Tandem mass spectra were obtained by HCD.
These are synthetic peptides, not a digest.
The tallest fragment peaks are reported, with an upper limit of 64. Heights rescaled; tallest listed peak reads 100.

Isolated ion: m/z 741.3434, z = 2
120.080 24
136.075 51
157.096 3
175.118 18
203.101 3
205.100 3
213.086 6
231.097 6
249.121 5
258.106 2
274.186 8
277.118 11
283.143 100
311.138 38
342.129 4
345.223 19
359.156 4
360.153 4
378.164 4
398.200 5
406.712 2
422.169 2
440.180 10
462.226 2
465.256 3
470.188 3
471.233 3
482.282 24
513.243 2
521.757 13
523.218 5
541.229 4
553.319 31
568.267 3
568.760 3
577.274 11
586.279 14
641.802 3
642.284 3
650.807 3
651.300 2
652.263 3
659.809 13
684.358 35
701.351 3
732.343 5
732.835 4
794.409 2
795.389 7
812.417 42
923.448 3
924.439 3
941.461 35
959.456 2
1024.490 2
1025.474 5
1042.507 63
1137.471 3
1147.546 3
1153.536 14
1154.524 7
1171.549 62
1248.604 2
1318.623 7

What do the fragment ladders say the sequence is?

The neutral mass calculated from the precursor m/z 741.3434 and charge 2+ is 1480.672 Da.

In the y series, reading runs from the C-terminus and begins at water plus a proton (19.018):
y1 175.118: +156.100 = R
y2 274.186: +99.068 = V
y3 345.223: +71.037 = A
y4 482.282: +137.059 = H
y5 553.319: +71.037 = A
y6 684.358: +131.039 = M
y7 812.417: +128.059 = Q
y8 941.461: +129.044 = E
y9 1042.507: +101.046 = T
y10 1171.549: +129.042 = E
y11 1318.623: +147.074 = F
From the last y ion to the whole peptide (MH+): 163.06 = Y

b-ion ladder, read starting at the N-terminus, from a single proton (1.007):
b2 311.138: +310.131 = possibly F + Y (order not shown)
b3 440.180: +129.042 = E
b4 541.229: +101.049 = T
b? 1137.471: +596.242 = an unread stretch
Last b ion to MH+ minus water: 326.20 = an unread stretch

Spectrum assigned to YFETEQMAHAVR (calc. 1480.677 Da).

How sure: 0.99
Peak labels: 120.08 [imm(F)], 136.08 [imm(Y)], 175.12 [y1], 203.10 [int ET-CO], 213.09 [int ET-H2O], 231.10 [int ET], 249.12 [int FE-CO], 258.11 [int EQ], 274.19 [y2], 277.12 [int FE], 283.14 [a2], 311.14 [b2], 345.22 [y3], 359.16 [int TEQ], 360.15 [int FET-H2O], 378.16 [int FET], 398.20 [y7-NH3²⁺], 406.71 [y7²⁺], 422.17 [b3-H2O], 440.18 [b3], 462.23 [y8-H2O²⁺], 465.26 [y4-NH3], 471.23 [y8²⁺], 482.28 [y4], 513.24 [y9-NH3²⁺], 521.76 [y9²⁺], 523.22 [b4-H2O], 541.23 [b4], 553.32 [y5], 577.27 [y10-H2O²⁺], 586.28 [y10²⁺], 650.81 [y11-H2O²⁺], 651.30 [y11-NH3²⁺], 652.26 [b5-H2O], 659.81 [y11²⁺], 684.36 [y6], 732.34 [precursor-H2O²⁺], 732.84 [precursor-NH3²⁺], 795.39 [y7-NH3], 812.42 [y7], 923.45 [y8-H2O], 924.44 [y8-NH3], 941.46 [y8], 1024.49 [y9-H2O], 1025.47 [y9-NH3], 1042.51 [y9], 1137.47 [b9], 1153.54 [y10-H2O], 1154.52 [y10-NH3], 1171.55 [y10], 1318.62 [y11]